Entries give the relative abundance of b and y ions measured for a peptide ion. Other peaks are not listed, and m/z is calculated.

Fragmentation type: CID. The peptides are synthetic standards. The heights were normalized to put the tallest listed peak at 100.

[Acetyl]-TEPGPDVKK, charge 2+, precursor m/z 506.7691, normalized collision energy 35
```text
147.11	1.00 [y1+]
273.11	2.00 [b2+]
275.21	4.00 [y2+]
322.19	1.00 [y6++]
370.72	100.00 [y7++]
374.28	16.00 [y3+]
427.18	15.00 [b4+]
435.24	6.00 [y8++]
489.30	6.00 [y4+]
586.36	9.00 [y5+]
643.38	12.00 [y6+]
738.33	2.00 [b7+]
740.43	100.00 [y7+]
869.47	2.00 [y8+]
```

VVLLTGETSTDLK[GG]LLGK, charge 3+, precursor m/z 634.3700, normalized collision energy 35
```text
199.14	9.00 [b2+]
204.13	1.00 [y2+]
312.23	8.00 [b3+]
425.31	4.00 [b4+]
430.30	2.00 [y4+]
526.36	4.00 [b5+]
544.82	2.00 [y9++]
595.34	3.00 [y10++]
659.86	2.00 [y11++]
672.44	1.00 [y5+]
688.38	17.00 [y12++]
736.40	2.00 [b13++]
738.90	60.01 [y13++]
785.52	1.00 [y6+]
792.95	1.00 [b14++]
795.44	31.01 [y14++]
851.98	100.00 [y15++]
901.52	4.00 [y16++]
```

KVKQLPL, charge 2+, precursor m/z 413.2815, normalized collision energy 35
```text
228.17	13.00 [b2+]
229.15	100.00 [y2+]
242.67	2.00 [b4++]
299.21	1.00 [b5++]
299.70	3.00 [y5++]
342.24	18.01 [y3+]
347.73	35.01 [b6++]
349.23	5.00 [y6++]
356.27	21.00 [b3+]
470.30	5.00 [y4+]
484.32	4.00 [b4+]
597.41	62.99 [b5+]
598.39	46.00 [y5+]
697.46	33.01 [y6+]
```

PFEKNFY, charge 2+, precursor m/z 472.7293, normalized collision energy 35
```text
182.08	25.00 [y1+]
245.13	29.00 [b2+]
308.66	2.00 [b5++]
329.15	18.99 [y2+]
350.67	2.00 [y5++]
374.17	26.00 [b3+]
382.19	40.99 [b6++]
424.20	2.00 [y6++]
443.19	4.00 [y3+]
502.27	11.00 [b4+]
571.29	17.00 [y4+]
616.31	12.00 [b5+]
700.33	100.00 [y5+]
763.38	32.01 [b6+]
847.40	46.00 [y6+]
```

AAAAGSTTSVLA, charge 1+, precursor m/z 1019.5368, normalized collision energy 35
```text
530.26	1.49 [b7+]
631.30	7.46 [b8+]
718.34	8.95 [b9+]
735.39	4.48 [y8+]
806.43	7.46 [y9+]
817.41	64.16 [b10+]
877.46	8.95 [y10+]
930.49	100.00 [b11+]
948.50	1.49 [y11+]
```

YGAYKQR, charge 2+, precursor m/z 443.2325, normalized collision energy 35
```text
175.12	14.00 [y1+]
221.09	36.01 [b2+]
292.13	26.00 [b3+]
297.67	8.00 [y4++]
303.18	23.00 [y2+]
333.19	50.00 [y5++]
356.18	2.00 [b6++]
361.70	100.00 [y6++]
431.27	66.99 [y3+]
455.19	6.00 [b4+]
583.29	4.00 [b5+]
594.34	45.00 [y4+]
665.37	17.00 [y5+]
711.35	7.00 [b6+]
722.39	12.00 [y6+]
```

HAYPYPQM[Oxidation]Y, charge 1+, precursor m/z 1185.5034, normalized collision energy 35
```text
372.17	3.00 [b3+]
469.22	1.00 [b4+]
554.23	58.01 [y4+]
632.28	30.00 [b5+]
717.29	7.00 [y5+]
729.34	1.00 [b6+]
814.34	100.00 [y6+]
857.39	8.00 [b7+]
977.41	83.01 [y7+]
1004.43	9.00 [b8+]
1048.44	8.00 [y8+]
```

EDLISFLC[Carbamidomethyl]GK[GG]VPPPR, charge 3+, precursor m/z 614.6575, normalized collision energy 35
```text
233.64	9.00 [y4++]
245.08	2.00 [b2+]
272.17	1.00 [y2+]
283.18	2.00 [y5++]
358.16	5.00 [b3+]
369.22	4.00 [y3+]
404.25	2.00 [y6++]
432.76	4.00 [y7++]
466.28	100.00 [y4+]
471.24	6.00 [b4+]
512.77	8.00 [y8++]
558.28	3.00 [b5+]
565.35	10.00 [y5+]
569.31	13.00 [y9++]
639.31	4.00 [b10++]
642.85	10.00 [y10++]
686.36	40.99 [y11++]
688.85	20.00 [b11++]
705.35	3.00 [b6+]
742.91	12.00 [y12++]
785.90	1.00 [b13++]
799.45	9.00 [y13++]
807.48	8.00 [y6+]
818.43	3.00 [b7+]
856.96	2.00 [y14++]
864.51	1.00 [y7+]
978.46	2.00 [b8+]
1035.48	1.00 [b9+]
```

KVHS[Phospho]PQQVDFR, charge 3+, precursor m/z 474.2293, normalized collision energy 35
```text
175.12	2.00 [y1+]
228.17	2.00 [b2+]
268.64	3.00 [y4++]
315.14	2.00 [b5++]
322.19	100.00 [y2+]
332.67	1.00 [y5++]
365.23	11.00 [b3+]
379.17	13.00 [b6++]
437.21	18.01 [y3+]
443.20	17.00 [b7++]
445.23	28.00 [y7++]
492.74	15.00 [b8++]
528.73	3.00 [y8++]
532.23	2.00 [b4+]
536.28	14.00 [y4+]
550.25	64.99 [b9++]
597.26	8.00 [y9++]
646.79	3.00 [y10++]
664.34	17.00 [y5+]
757.34	2.00 [b6+]
```

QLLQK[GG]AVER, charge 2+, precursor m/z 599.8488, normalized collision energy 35
```text
175.12	14.00 [y1+]
242.15	24.00 [b2+]
304.16	60.01 [y2+]
355.23	27.00 [b3+]
358.71	2.00 [y5++]
398.74	1.00 [b6++]
403.23	52.00 [y3+]
422.74	45.00 [y6++]
448.27	1.00 [b7++]
474.27	100.00 [y4+]
479.28	54.00 [y7++]
483.29	11.00 [b4+]
512.79	1.00 [b8++]
535.82	11.00 [y8++]
716.40	85.01 [y5+]
725.43	8.00 [b5+]
796.47	9.00 [b6+]
844.46	42.99 [y6+]
895.54	13.00 [b7+]
957.55	40.99 [y7+]
1024.58	9.00 [b8+]
1070.63	2.00 [y8+]
```